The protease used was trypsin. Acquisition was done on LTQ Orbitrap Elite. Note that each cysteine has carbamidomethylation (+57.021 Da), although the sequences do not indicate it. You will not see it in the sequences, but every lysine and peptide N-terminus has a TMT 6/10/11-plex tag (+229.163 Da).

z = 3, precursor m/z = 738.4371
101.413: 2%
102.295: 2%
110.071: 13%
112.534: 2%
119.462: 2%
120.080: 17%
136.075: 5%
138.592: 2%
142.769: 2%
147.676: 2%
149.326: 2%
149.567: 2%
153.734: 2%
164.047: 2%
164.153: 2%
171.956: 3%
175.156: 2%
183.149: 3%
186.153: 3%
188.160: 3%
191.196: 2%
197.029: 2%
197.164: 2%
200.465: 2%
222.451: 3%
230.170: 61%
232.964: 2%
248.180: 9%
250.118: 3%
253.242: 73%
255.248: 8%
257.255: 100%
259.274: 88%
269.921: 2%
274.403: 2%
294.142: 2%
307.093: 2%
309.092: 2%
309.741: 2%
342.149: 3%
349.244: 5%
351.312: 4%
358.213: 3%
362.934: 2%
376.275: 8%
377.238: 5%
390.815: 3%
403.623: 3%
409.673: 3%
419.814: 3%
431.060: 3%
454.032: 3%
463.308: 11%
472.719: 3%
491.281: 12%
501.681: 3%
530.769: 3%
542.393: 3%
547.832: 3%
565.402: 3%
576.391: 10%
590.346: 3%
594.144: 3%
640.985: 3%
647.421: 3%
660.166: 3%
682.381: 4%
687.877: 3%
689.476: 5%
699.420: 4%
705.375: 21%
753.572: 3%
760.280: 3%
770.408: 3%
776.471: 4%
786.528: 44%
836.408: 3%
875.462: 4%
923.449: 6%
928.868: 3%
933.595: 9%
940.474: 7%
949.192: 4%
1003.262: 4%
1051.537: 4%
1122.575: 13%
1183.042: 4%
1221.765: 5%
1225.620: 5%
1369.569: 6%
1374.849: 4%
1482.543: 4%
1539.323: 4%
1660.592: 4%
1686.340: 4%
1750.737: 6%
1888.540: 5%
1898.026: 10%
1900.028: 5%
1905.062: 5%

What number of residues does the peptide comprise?
Number of residues: 13.

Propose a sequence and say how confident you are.
FNVDMSKFPLISK (prob. 0.99)

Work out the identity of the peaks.
376.28 y_1
463.31 y_2
576.39 y_3
689.48 y_4
786.53 y_5
933.60 y_6
377.24 b_1
491.28 b_2
590.35 b_3
705.38 b_4
923.45 b_6
349.24 a_1
358.21 int FPL
120.08 imm. F
230.17 whole tag